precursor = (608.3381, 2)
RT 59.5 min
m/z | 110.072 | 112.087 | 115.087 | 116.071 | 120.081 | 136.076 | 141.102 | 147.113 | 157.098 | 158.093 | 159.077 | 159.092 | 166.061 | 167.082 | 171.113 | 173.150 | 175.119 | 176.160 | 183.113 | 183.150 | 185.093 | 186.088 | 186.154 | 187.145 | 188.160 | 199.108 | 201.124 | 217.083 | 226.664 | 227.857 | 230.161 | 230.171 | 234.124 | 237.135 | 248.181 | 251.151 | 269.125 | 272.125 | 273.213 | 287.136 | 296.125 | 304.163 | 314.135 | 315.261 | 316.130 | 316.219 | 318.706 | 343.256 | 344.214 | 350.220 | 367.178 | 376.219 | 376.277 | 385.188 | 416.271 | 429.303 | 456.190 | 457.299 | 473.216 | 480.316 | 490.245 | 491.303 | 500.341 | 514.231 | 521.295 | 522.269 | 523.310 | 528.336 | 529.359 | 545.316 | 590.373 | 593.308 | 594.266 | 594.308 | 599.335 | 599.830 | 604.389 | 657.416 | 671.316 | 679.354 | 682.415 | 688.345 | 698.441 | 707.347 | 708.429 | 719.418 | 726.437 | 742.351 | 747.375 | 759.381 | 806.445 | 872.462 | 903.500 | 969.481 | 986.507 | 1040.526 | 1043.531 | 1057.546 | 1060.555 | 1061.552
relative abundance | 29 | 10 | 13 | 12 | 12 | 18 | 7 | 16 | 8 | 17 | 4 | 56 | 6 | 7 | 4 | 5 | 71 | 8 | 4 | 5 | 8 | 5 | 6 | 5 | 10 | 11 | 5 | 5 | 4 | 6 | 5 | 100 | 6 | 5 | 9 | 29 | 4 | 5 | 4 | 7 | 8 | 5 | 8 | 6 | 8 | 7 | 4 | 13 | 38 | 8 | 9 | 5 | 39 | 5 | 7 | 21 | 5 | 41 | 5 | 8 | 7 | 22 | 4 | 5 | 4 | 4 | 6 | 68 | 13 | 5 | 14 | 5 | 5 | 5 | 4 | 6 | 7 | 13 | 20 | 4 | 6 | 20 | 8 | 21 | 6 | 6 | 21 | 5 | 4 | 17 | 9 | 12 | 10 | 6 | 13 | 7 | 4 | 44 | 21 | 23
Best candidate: (+229.16)-NLAPTWER
Probability: 99%
Mods: a TMT 6/10/11-plex tag on the N-terminus | Formula: C52[13C]4H87N14[15N]O15 | Calculated monoisotopic mass: 1214.6611 Da | Error: +0.5 ppm | Matched intensity: 46% | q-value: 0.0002 | From protein: Thioredoxin-related transmembrane protein 1 (Dmel\CG5554, A0A0B4LHC9) | Protein positions: 68-75 | Precursor neutral mass: 1214.662 Da
Assigned peaks: 112.09 is immonium R-17, 158.09 is y1-17, 159.09 is immonium W, 175.12 is y1, 230.17 is intact tag, 287.14 is y2-17, 304.16 is y2, 316.22 is a1, 344.21 is b1, 367.18 is int. PTW-18, 385.19 is int. PTW, 429.30 is a2, 457.30 is b2, 473.22 is y3-17, 490.25 is y3, 500.34 is a3, 514.23 is int. PTWE, 528.34 is b3, 599.34 is precursor-18(2+), 599.83 is precursor-17(2+), 671.32 is y5-17, 688.35 is y5, 698.44 is a5, 708.43 is b5-18, 726.44 is b5, 742.35 is y6-17, 759.38 is y6, 872.46 is y7

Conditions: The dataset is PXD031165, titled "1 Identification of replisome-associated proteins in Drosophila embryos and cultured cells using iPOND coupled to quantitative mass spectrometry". organism=Drosophila melanogaster. Experimental condition: extract: iPOND streptavidin pull-down of EdU-labelled nascent chromatin; multiplexed conditions: EdU pulse and thymidine chase replicates. The protease used was trypsin. Peptide fragmentation: HCD.